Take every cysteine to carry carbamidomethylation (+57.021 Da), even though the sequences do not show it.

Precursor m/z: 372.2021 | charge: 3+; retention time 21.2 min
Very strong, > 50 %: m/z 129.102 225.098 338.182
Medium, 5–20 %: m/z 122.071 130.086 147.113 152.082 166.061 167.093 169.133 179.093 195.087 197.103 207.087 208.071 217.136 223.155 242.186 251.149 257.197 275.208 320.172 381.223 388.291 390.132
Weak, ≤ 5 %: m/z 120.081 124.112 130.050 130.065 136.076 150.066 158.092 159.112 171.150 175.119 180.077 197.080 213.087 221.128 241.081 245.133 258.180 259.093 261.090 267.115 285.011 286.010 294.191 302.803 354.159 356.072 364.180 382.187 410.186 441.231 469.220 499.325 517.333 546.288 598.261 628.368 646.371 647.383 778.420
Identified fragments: y(1)+ +K at 147.113; y(2)+ +K at 275.208; y(3)+ +L at 388.291; y(4)+ +E at 517.333; y(5)+ +E at 646.371; b(2)+ +SH at 225.098; b(3)+ +L at 338.182; b(4)+ +M at 469.220; b(5)+ +E at 598.261; y(1)-H2O+ at 129.102; y(1)-NH3+ at 130.086; y(2)-H2O+ at 257.197; y(2)-NH3+ at 258.180; y(4)-H2O+ at 499.325; y(5)-H2O+ at 628.368; b(2)-H2O+ at 207.087; b(3)-H2O+ at 320.172; a(2)+ at 197.103; internal LM-CO at 217.136; internal HL-CO at 223.155; internal EE-H2O at 241.081; internal LK at 242.186; internal LM at 245.133; internal HL at 251.149; internal EE at 259.093; internal ME at 261.090; internal HLM at 382.187; internal MEE at 390.132
Sequence: SHLMEELKK (99%)
PTMs: none
Molecular formula: C48H83N13O15S
Share of listed intensity explained: 72%
Backbone bonds with an ion: 7 of 8
Protein match: Signal recognition particle receptor FtsY (ftsY, B4EX04)
Taxon: Proteus mirabilis

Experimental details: The study covers Candida albicans and Proteus mirabilis HI4320. The study asks why coinfection of enterocytes with Candida albicans and Proteus mirabilis causes more host cell damage than either microbe alone. For proteomics, P. mirabilis was grown in plain cell culture medium (KBM) or in Candida-conditioned KBM (CCM) for 5 h. Bacterial pellets (proteome) and supernatants (secretome) were analysed to compare hemolysin HpmA abundance. Protein digestion was performed with trypsin. The measurements were made on Q Exactive HF.